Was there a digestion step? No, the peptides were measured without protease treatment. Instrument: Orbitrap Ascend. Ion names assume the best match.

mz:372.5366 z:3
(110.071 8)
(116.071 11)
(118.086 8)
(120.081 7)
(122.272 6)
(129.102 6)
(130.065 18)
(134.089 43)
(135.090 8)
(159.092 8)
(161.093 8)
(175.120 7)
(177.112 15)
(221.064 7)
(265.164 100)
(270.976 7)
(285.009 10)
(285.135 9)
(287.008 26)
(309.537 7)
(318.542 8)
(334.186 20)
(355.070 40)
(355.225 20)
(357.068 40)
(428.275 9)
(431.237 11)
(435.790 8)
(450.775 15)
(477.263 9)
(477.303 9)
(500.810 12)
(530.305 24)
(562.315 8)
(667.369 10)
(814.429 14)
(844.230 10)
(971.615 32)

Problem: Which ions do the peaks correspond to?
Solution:
- y1 +R, 175.120
- y3 +QQ, 431.237
- y4 +V, 530.305
- y5 +H, 667.369
- y5++, 334.186
- y6 +F, 814.429
- a2, 161.093
- immonium H, 110.071
- immonium F, 120.081

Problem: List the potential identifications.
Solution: STIFHVQQR (99%)

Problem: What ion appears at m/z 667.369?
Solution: The ion y5 gives the peak at m/z 667.369; it corresponds to the last 5 residues (HVQQR), charge 1+.